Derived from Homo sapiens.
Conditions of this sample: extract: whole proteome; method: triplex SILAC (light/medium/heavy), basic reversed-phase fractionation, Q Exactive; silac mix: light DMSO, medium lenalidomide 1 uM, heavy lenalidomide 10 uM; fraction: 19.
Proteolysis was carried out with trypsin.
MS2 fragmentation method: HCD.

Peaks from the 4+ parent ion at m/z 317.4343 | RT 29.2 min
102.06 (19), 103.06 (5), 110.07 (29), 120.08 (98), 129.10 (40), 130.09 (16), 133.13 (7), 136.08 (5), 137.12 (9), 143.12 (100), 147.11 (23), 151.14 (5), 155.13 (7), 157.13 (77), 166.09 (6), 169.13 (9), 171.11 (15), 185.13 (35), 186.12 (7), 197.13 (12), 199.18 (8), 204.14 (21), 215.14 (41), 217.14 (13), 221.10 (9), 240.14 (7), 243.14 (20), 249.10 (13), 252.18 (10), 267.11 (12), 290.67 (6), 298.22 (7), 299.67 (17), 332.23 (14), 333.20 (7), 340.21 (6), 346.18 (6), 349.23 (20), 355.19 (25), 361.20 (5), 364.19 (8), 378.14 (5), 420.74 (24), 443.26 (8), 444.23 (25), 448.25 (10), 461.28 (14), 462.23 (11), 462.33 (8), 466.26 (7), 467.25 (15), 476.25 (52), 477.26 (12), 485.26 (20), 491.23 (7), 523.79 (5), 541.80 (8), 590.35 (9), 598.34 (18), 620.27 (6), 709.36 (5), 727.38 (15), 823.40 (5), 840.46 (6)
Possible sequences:
  LALELEHEKGK [99%]
Modified residues: none
Bond coverage: 9 of 10
Protein: Golgin subfamily A member 3 (GOLGA3, Q08378)
Organism: Homo sapiens
Neutral mass: 1265.708 Da
Peak assignments: imm(E) 102.06, imm(H) 110.07, y1-H2O 129.10, y1-NH3 130.09, y1 147.11, a2 157.13, b2 185.13, y2 204.14, int(LE-CO) 215.14, int(LE) 243.14, int(EH-H2O) 249.10, int(EH) 267.11, y5-H2O++ 290.67, b3 298.22, y5++ 299.67, y3 332.23, y6-H2O++ 355.19, y6++ 364.19, y7++ 420.74, y4-H2O 443.26, y4 461.28, y8-H2O++ 476.25, y8++ 485.26, y9++ 541.80, y5 598.34, y6-H2O 709.36, y6 727.38, y7 840.46